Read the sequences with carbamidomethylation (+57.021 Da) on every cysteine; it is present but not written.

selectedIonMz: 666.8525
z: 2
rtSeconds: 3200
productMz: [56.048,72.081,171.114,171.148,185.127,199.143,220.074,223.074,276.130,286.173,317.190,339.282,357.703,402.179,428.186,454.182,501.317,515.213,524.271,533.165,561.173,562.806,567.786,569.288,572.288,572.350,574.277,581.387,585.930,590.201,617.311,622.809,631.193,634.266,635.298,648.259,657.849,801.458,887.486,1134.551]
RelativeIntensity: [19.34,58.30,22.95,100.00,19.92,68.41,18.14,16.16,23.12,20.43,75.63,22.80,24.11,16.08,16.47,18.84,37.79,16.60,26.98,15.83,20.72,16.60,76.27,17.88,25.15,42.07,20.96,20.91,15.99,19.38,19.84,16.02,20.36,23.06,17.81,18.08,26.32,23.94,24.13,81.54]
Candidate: VVSCSDIAAIAAR
Confidence: 0.99
Other contenders: none close
Mods: only the fixed ones | Molecular formula: C55H97N17O19S | Mass error: +2.8 ppm | Bond coverage: 8 of 12 | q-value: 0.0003 | Neutral mass: 1331.690 Da | Order not fixed by the main ion series: S5-D6, A9-I10, A11-R13
What each peak is:
- 171.148: a2
- 1134.551: y11
- 567.786: y11^2+
- 317.190: y3
- 199.143: b2
- 72.081: imm(V)
- 572.350: y6
- 501.317: y5
- 524.271: y10^2+
- 657.849: parent-H2O^2+
- 887.486: y9
- 286.173: b3
- 185.127: internal-IA
- 617.311: y12^2+
- 648.259: b6
- 428.186: b4-H2O

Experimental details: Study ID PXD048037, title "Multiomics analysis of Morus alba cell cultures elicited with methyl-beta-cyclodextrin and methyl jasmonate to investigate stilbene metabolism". Species sampled: Morus alba. Sample conditions: material: suspension culture cells; extract: total protein, phenol extraction, tryptic digest. The digesting enzyme was trypsin. Note that the data were acquired on 6550 iFunnel Q-TOF LC/MS with CID fragmentation.